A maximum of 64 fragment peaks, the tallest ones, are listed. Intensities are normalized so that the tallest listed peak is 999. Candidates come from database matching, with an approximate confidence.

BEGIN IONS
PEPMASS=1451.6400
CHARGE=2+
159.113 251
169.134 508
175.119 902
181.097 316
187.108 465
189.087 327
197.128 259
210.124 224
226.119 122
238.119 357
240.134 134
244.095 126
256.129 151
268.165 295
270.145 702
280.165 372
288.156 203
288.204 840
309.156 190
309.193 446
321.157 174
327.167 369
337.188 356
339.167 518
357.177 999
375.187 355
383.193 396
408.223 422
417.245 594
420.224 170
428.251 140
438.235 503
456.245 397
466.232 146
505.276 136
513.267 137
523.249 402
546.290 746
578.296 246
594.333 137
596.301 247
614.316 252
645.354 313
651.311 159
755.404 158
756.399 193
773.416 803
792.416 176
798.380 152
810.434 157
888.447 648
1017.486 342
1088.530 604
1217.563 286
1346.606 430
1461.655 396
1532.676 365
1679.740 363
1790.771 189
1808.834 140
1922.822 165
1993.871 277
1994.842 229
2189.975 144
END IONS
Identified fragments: no assignments
Top candidate: none found

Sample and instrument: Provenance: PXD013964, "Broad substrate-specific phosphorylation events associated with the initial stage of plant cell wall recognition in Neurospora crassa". In terms of species, the sample is from Neurospora crassa. The sample: strain: FGSC 2489; genotype: wild type; medium: Vogel's salts, pre-grown on 2% sucrose; treatment: cellobiose; dose: 0.5%; time: 2 minute; extract: IMAC phosphopeptide enrichment. What were the spectra measured on? Q Exactive.